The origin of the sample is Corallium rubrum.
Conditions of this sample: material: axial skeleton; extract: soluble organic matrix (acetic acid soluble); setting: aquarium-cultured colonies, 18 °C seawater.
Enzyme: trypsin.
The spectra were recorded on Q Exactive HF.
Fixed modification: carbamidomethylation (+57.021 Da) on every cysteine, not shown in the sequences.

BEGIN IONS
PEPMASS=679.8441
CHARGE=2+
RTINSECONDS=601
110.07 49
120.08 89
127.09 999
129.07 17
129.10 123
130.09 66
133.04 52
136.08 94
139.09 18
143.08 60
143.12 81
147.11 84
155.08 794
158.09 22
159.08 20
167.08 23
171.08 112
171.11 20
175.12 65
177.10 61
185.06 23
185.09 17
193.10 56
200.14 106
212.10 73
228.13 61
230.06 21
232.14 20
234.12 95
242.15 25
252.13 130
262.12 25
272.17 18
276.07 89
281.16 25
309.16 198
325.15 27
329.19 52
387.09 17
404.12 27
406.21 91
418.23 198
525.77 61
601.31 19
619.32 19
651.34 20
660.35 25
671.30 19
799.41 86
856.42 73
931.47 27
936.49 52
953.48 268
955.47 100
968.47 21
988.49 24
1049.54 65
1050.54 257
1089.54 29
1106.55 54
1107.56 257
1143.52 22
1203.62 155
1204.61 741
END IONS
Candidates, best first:
  GPPGPPAAASPFHR: 30%
Assignments:
  110.07 imm. H
  120.08 imm. F
  127.09 a2
  143.08 internal AA
  155.08 b2
  158.09 y1-NH3
  159.08 internal AS
  167.08 internal SP-H2O
  175.12 y1
  185.09 internal SP
  234.12 b3-H2O
  252.13 b3
  281.16 a4
  309.16 b4
  406.21 b5
  525.77 y10++
  651.34 y13++
  936.49 y9-NH3
  953.48 y9
  1050.54 y10
  1089.54 y11-H2O
  1107.56 y11
  1204.61 y12